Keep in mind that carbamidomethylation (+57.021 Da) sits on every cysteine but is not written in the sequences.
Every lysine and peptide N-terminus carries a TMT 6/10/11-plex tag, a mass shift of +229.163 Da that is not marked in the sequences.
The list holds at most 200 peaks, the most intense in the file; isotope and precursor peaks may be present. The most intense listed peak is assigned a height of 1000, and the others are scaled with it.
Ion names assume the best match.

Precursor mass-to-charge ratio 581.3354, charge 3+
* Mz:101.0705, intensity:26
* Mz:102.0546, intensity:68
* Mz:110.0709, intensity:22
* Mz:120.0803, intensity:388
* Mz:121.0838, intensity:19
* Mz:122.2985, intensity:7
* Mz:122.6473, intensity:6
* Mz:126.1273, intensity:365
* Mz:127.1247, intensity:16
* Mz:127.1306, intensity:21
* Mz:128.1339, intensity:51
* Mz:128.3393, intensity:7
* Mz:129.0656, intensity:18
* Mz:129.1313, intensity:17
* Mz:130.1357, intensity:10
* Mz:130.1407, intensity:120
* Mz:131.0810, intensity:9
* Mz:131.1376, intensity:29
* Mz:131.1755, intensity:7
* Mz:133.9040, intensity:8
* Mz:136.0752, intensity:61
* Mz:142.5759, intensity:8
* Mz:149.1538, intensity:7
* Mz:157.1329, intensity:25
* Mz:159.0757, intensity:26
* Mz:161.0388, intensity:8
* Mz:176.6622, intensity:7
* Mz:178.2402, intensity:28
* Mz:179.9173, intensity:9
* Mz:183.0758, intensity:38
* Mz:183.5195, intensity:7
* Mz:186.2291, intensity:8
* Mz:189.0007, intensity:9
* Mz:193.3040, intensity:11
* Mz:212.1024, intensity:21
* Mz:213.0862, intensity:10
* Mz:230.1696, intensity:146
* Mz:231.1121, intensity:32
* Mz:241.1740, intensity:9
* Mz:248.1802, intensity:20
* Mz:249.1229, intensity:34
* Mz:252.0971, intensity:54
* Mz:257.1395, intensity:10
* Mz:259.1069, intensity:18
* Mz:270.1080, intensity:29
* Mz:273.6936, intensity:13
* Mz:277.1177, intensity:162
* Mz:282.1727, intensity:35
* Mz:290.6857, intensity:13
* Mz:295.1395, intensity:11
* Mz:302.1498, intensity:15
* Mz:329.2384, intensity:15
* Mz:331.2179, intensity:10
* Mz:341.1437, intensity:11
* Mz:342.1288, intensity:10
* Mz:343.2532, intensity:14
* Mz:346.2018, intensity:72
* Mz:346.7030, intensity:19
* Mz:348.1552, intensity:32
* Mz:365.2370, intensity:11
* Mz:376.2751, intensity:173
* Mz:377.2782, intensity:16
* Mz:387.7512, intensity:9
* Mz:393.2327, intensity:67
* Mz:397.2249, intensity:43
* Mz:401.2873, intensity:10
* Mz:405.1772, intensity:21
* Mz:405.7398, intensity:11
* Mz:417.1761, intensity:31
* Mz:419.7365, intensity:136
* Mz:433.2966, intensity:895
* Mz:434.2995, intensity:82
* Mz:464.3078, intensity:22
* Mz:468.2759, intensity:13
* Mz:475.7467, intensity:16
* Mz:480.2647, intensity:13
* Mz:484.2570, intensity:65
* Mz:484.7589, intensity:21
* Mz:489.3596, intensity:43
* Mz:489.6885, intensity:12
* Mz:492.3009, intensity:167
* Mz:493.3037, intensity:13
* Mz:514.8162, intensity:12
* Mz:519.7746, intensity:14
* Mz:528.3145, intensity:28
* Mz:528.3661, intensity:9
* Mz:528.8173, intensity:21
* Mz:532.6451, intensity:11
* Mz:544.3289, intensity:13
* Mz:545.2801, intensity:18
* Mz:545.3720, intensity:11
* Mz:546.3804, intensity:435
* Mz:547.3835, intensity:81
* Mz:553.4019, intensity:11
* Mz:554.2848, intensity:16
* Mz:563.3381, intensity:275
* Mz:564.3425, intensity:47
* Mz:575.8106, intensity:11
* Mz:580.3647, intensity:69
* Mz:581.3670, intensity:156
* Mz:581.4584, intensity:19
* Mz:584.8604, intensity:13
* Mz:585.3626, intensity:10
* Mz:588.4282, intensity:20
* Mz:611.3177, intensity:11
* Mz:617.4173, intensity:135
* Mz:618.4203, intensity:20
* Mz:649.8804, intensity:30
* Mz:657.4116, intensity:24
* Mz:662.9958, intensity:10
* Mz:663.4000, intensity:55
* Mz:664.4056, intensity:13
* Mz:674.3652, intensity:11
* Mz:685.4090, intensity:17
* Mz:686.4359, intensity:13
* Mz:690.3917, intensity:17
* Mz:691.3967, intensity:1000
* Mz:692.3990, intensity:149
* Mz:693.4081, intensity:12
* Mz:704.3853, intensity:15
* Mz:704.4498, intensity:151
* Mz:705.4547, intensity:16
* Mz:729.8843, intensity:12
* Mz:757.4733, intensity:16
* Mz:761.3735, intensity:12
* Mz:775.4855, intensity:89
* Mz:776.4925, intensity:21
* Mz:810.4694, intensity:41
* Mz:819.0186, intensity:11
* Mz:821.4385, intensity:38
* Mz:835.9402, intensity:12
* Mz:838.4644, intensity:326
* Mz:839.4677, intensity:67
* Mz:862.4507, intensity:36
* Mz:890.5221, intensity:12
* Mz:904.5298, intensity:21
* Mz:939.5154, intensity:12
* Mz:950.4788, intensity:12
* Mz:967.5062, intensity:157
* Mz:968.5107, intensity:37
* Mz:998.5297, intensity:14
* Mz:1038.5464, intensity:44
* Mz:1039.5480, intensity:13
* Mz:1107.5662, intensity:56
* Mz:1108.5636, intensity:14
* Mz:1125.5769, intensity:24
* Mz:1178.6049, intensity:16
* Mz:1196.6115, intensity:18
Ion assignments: b4 = 691.3967 | y2 = 433.2966 | y3 = 546.3804 | immonium F = 120.0803 | reporter = 126.1273 | b5 = 838.4644 | b3 = 563.3381 | y1 = 376.2751 | b2 = 492.3009 | int. FE = 277.1177 | b6 = 967.5062 | y5 = 704.4498 | b4 M+1 = 692.3990 | intact tag = 230.1696 | y4 = 617.4173 | reporter = 130.1407 | y6 = 775.4855 | y2 M+1 = 434.2995 | y3 M+1 = 547.3835 | immonium E = 102.0546 | b5 M+1 = 839.4677 | b1 = 393.2327 | immonium Y = 136.0752 | b8-H2O = 1107.5662 | a4 = 663.4000 | reporter = 128.1339 | b3 M+1 = 564.3425 | b7 = 1038.5464 | a5 = 810.4694 | b5-NH3 = 821.4385 | b6 M+1 = 968.5107 | int. FE-CO = 249.1229 | int. FEA = 348.1552 | reporter = 131.1376 | immonium Q = 101.0705 | int. AS = 159.0757 | b8 = 1125.5769 | a2 = 464.3078 | y7 = 904.5298 | int. QFE = 405.1772 | y6 M+1 = 776.4925 | reporter = 127.1306 | y4 M+1 = 618.4203 | immonium F M+1 = 121.0838 | b9 = 1196.6115 | int. FE-H2O = 259.1069 | reporter = 129.1313 | y6-H2O = 757.4733 | y5 M+1 = 705.4547 | y1 M+1 = 377.2782 | reporter = 127.1247 | b9-H2O = 1178.6049 | b8-H2O M+1 = 1108.5636 | y3++ = 273.6936 | y5-H2O = 686.4359 | b2 M+1 = 493.3037 | a4 M+1 = 664.4056 | b7 M+1 = 1039.5480 | b4 M+2 = 693.4081 | b6-NH3 = 950.4788 | a6 = 939.5154 | a1 = 365.2370 | b4-NH3 = 674.3652 | reporter = 130.1357 | int. AS-CO = 131.0810 | y3-H2O = 528.3661
ID: YVAQFEASALGK - 99%
PTMs: only the fixed ones; Formula: C75[13C]8H130N16[15N]2O22; Monoisotopic mass: 1740.9816 Da; Intensity explained: 79%; Order taken from the database: none

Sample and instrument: Sample origin: Felis catus. The sample: material: kidney medulla. Protein digestion was performed with trypsin. The mass spectrometer used for acquisition was Orbitrap Fusion Lumos.